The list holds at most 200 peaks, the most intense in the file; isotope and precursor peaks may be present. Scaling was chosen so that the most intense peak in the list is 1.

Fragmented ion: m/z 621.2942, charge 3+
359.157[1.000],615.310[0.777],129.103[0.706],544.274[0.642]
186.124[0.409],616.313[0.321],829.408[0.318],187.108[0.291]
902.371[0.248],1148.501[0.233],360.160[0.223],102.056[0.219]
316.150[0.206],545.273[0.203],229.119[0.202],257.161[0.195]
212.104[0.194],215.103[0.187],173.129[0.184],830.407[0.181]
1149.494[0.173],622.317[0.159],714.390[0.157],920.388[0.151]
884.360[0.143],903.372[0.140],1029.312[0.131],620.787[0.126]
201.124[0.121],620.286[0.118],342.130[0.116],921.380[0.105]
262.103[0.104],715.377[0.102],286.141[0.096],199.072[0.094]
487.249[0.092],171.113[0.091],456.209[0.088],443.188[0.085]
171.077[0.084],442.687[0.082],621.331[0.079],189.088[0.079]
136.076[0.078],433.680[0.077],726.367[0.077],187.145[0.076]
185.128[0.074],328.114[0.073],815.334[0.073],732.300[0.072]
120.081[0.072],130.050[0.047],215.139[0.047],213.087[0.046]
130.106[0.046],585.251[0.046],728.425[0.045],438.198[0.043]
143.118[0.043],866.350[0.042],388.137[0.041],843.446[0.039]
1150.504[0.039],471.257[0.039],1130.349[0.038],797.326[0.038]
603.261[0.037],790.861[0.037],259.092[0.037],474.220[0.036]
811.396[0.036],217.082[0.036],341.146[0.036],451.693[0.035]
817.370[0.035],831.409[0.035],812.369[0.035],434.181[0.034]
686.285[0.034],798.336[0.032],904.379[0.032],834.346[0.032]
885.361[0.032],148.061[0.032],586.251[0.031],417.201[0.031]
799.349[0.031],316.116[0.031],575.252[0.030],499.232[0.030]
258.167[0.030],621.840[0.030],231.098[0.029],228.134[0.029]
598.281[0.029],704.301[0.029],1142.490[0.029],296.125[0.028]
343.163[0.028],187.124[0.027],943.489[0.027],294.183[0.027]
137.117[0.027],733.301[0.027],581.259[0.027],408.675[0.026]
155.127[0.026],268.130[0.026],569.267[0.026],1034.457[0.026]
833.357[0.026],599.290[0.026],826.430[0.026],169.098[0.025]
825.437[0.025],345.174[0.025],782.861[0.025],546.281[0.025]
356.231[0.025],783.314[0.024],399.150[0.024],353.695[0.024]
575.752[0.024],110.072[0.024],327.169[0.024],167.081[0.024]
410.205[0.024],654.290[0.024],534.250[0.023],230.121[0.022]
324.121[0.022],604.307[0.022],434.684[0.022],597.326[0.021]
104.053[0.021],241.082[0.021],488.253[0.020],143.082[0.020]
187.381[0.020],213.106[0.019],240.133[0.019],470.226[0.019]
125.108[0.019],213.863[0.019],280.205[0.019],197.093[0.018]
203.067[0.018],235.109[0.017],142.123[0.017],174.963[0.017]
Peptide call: ESKEEETSIDVAGKPNE (near certain)
Mods: none; Formula: C76H124N20O34; Theoretical neutral mass: 1860.8589 Da; Share of listed intensity explained: 67%; Backbone bonds with an ion: 15 of 16; Species: Homo sapiens; Measured neutral mass: 1860.861 Da; Order not fixed by the main ion series: E1-S2
Marked peaks: 102.056 a1, 130.050 y1-18, 143.118 internal-VA-28, 148.061 y1, 171.113 internal-VA, 173.129 internal-SI-28, 186.124 internal-GK, 187.108 internal-DV-28, 189.088 a2, 199.072 b2-18, 201.124 internal-SI, 212.104 internal-PN, 213.087 internal-ET-18, 213.106 internal-PN M+1, 215.103 internal-DV, 217.082 b2, 228.134 internal-VAG, 229.119 internal-ID, 230.121 internal-ID M+1, 231.098 internal-ET, 241.082 internal-EE-18, 257.161 internal-AGK, 259.092 internal-EE, 262.103 y2, 286.141 internal-DVA, 316.150 internal-SID, 327.169 b3-18, 341.146 y3-18, 342.130 y3-17, 343.163 internal-DVAG, 345.174 b3, 356.231 internal-VAGK, 359.157 y3, 360.160 y3 M+1, 388.137 internal-EEE, 417.201 internal-TSID, 451.693 b8-18^2, 456.209 b4-18, 470.226 y4-17, 474.220 b4, 487.249 y4, 488.253 y4 M+1, 544.274 y5, 545.273 y5 M+1, 546.281 y5 M+2, 585.251 b5-18, 586.251 b5-18 M+1, 598.281 y6-17, 603.261 b5, 615.310 y6, 616.313 y6 M+1, 732.300 b6, 733.301 b6 M+1, 811.396 y8-18, 812.369 y8-17, 815.334 b7-18, 829.408 y8, 830.407 y8 M+1, 831.409 y8 M+2, 833.357 b7, 902.371 b8-18, 903.372 b8-18 M+1, 904.379 b8-18 M+2, 920.388 b8, 1148.501 b10, 1149.494 b10 M+1, 1150.504 b10 M+2

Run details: Organism(s): Homo sapiens. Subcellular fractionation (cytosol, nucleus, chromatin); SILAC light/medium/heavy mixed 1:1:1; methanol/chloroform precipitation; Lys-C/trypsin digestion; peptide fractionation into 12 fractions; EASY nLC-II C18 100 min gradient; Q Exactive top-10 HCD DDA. Recorded for this sample: material: cultured cells; method: SILAC triplex (light, medium, heavy), Q Exactive HCD DDA; mixed cell types: embryonic stem cells, embryonic stem cell-derived MSC, bone marrow-derived MSC; extract: nuclear protein fraction; fraction: 1. Fragmentation: HCD.